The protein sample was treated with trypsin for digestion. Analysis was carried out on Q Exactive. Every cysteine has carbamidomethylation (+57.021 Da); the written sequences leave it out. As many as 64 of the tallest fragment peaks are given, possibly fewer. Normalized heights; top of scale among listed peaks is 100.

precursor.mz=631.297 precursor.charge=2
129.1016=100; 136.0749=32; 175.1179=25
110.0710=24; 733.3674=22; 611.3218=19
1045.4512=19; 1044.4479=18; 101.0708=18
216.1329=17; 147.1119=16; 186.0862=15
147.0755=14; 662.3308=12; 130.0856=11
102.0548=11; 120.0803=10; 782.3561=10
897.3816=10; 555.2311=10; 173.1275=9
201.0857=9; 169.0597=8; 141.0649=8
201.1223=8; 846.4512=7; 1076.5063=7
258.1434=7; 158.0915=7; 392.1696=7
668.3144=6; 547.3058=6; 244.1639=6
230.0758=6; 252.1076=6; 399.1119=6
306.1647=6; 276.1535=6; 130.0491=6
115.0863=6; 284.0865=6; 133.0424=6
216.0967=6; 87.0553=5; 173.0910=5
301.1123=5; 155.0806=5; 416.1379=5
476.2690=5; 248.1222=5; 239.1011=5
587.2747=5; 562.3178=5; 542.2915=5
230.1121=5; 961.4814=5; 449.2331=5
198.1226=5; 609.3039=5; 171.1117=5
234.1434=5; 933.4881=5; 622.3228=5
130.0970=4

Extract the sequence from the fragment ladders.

Precursor neutral mass is 1260.579 Da (m/z 631.297, charge state 2+).

y ladder, starting at 19.018 for water plus a proton, read from the C-terminus:
y1 147.1119: +128.0941 = K
y2 276.1535: +129.0416 = E
y4 476.2690: +200.1155 = possibly L/I + S, or T + V
y5 547.3058: +71.0368 = A
y6 662.3308: +115.0250 = D
y7 733.3674: +71.0366 = A
y8 846.4512: +113.0838 = L/I
y9 961.4814: +115.0302 = D
y10 1076.5063: +115.0249 = D
Step from the final y ion to the whole peptide (MH+): 185.08 = possibly A + N, or G + Q

b series, N-terminal end first, starting from the mass of a proton (1.007):
b2 186.0862: +185.0789 = possibly A + N, or G + Q
b3 301.1123: +115.0261 = D
b4 416.1379: +115.0256 = D

Result: (185.0789 Da)DDLADA(200.1155 Da)EK, incomplete where a mass is shown. Read L as L or I.

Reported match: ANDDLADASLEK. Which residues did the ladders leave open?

185.0789 Da is AN, whose residues add up to 185.080.
200.1155 Da is SL, whose residues add up to 200.116.
Total: 1260.583 Da calculated, 1260.579 Da from the precursor.

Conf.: 0.99
Fragment ions:
- y1-H2O, 129.1016
- y7, 733.3674
- y1, 147.1119
- b2, 186.0862
- y6, 662.3308
- y1-NH3, 130.0856
- imm(E), 102.0548
- b2-NH3, 169.0597
- y8, 846.4512
- y10, 1076.5063
- y2-H2O, 258.1434
- a2, 158.0915
- y5, 547.3058
- b4-NH3, 399.1119
- y2, 276.1535
- b3-NH3, 284.0865
- imm(N), 87.0553
- b3, 301.1123
- b4, 416.1379
- y4, 476.2690
- y9, 961.4814